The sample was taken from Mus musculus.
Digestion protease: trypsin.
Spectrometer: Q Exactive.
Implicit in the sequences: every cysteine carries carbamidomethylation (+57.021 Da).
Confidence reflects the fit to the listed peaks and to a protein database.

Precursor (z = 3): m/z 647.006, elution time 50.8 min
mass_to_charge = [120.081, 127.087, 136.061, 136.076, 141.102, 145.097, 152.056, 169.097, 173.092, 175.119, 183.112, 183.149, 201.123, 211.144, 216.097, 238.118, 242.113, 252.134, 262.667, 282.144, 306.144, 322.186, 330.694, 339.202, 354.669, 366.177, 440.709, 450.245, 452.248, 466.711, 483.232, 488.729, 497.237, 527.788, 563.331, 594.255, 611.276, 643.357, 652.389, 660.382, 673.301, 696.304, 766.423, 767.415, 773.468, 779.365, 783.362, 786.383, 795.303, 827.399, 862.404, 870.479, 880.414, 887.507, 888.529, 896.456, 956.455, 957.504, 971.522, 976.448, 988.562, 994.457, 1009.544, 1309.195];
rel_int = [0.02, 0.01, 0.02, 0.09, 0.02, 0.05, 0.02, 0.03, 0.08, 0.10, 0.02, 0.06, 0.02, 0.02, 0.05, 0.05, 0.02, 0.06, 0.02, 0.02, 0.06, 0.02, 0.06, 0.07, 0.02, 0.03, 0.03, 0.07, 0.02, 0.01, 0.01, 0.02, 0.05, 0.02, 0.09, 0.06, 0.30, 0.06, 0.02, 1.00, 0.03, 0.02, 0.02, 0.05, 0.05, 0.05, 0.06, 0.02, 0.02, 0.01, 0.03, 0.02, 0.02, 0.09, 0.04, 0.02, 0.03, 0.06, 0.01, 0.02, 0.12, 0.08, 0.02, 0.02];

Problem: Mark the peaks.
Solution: {"y1": 175.119, "y2": 322.186, "y3": 450.245, "y4": 563.331, "y5": 660.382, "y5++": 330.694, "y6": 773.468, "y7": 887.507, "y8": 988.562, "b2": 173.092, "b8": 783.362, "b9": 880.414, "y5-NH3": 643.357, "y7-NH3": 870.479, "y8-NH3": 971.522, "b3-H2O": 252.134, "b9-H2O": 862.404, "a2": 145.097, "int(PA-CO)": 141.102, "int(PA)": 169.097, "int(IP-CO)": 183.149, "int(IP)": 211.144, "int(SQ)": 216.097, "int(PPS)": 282.144, "int(PLQ)": 339.202, "int(PPSSQ)": 497.237, "int(PPSSQN)": 611.276, "Imm-F": 120.081}

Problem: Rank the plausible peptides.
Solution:
1. ATPPSSQNPATNIPLQFR	high, 99%